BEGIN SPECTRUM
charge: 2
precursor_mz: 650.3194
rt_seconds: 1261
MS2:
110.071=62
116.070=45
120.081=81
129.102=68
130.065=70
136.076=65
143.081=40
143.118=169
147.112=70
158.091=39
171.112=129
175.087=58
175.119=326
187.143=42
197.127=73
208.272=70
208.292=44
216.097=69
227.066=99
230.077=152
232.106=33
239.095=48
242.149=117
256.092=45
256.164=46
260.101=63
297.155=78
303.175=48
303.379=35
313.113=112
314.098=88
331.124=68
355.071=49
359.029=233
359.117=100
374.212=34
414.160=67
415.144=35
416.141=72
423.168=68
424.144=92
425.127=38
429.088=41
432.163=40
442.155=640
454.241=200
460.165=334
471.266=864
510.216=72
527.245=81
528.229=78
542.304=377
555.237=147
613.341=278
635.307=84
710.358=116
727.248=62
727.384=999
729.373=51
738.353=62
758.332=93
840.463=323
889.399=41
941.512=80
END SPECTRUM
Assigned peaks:
mz,ion
143.081,internal-AA
158.091,y1-NH3
175.119,y1
216.097,internal-NT
227.066,b2-H2O
230.077,internal-DN
297.155,internal-PAQ
303.175,y2
331.124,a3
359.117,b3
374.212,y3
442.155,b4-H2O
454.241,y4-NH3
460.165,b4
471.266,y4
542.304,y5
555.237,b5-H2O
613.341,y6
710.358,y7-NH3
727.384,y7
758.332,b7
840.463,y8
941.512,y9
Leading candidate: [Acetyl]-SDNTINAAPAQR
Chance of being right: 0.50
Competing matches: [Acetyl]-SDNTLNAAPAQR (0.50)
Mass alone cannot separate the I and L versions.
Neutral mass: 1298.624 Da

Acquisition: The peptides come from proteins digested with trypsin. Mass spectrometer Q Exactive, fragmentation HCD.